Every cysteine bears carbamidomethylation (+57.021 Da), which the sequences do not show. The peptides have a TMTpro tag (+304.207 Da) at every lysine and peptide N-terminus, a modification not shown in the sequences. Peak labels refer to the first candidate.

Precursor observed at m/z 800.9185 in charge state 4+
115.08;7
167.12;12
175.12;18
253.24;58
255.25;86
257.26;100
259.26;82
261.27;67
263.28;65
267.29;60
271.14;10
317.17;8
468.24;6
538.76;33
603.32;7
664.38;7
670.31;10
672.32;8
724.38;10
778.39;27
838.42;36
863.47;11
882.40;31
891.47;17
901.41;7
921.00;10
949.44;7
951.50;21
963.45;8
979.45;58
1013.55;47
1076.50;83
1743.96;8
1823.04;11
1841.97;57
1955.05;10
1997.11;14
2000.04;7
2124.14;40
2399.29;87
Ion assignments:
* 175.12 = y1+
* 670.31 = y6+
* 882.40 = y8+
* 979.45 = y9+
* 1076.50 = y10+
* 538.76 = y10++
* 724.38 = b5+
* 838.42 = b6+
* 951.50 = b7+
* 1841.97 = b12+
* 1955.05 = b13+
* 1013.55 = b14++
* 2399.29 = b18-NH3+
* 778.39 = internal-DKDD
Proposed sequence: SSSTGNLLDKDDLAVPPPDYGTSSR, strong, 90%
Modifications: only the fixed ones; Molecular formula: C125[13C]14H224N32[15N]4O49; Theoretical neutral mass: 3199.6494 Da; Precursor mass error: -1.4 ppm; Intensity explained: 42%; Bond coverage: 11 of 24; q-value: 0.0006

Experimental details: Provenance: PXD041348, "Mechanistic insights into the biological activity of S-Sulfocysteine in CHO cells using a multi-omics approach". The sample was obtained from Cricetulus griseus. Sample conditions: run type: fraction series; strain: CHO-K1 GS; material: cells; extract: tryptic peptides, high pH reversed-phase fraction; fraction: fraction 2. Protease: trypsin. Spectra were acquired on timsTOF Pro.